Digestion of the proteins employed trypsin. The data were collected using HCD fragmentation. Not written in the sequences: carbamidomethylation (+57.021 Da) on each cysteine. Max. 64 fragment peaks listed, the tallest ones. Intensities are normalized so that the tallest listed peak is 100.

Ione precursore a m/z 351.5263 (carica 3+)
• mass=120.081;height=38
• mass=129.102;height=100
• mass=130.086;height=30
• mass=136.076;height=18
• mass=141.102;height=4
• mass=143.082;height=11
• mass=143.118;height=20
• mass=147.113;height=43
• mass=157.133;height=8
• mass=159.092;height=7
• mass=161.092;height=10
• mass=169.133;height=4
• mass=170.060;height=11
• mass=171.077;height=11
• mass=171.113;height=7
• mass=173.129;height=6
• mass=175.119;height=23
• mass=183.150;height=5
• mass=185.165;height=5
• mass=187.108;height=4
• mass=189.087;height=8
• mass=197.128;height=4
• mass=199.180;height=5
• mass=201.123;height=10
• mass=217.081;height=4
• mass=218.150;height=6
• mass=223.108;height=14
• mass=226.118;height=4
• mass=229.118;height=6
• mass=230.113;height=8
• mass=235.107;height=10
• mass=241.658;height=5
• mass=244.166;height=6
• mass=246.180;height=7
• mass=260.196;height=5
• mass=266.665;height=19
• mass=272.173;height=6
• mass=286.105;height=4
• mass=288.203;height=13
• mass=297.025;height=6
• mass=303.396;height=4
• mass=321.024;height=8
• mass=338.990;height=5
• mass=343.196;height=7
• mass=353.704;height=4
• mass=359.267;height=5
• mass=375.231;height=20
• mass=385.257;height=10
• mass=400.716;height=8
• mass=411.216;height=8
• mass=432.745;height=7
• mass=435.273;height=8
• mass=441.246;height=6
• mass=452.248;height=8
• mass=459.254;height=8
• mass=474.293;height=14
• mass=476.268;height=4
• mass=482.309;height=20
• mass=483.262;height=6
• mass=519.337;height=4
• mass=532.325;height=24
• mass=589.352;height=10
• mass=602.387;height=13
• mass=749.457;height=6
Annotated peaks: 147.113: y_1, 246.180: y_2, 359.267: y_3, 474.293: y_4, 602.387: y_5, 749.457: y_6, 375.231: y_6^2, 432.745: y_7^2, 189.087: b_2, 129.102: y_1-H2O, 130.086: y_1-NH3, 171.077: b_2-H2O, 286.105: b_3-H2O, 161.092: a_2, 120.081: Imm-F
Hits:
1) STDFKDLVK | 99%
Calculated monoisotopic mass: 1051.5550 Da
Precursor mass error: +2.0 ppm
Cleavages seen: 7 of 8
Observed mass: 1051.557 Da
Order not fixed by the main ion series: S1-T2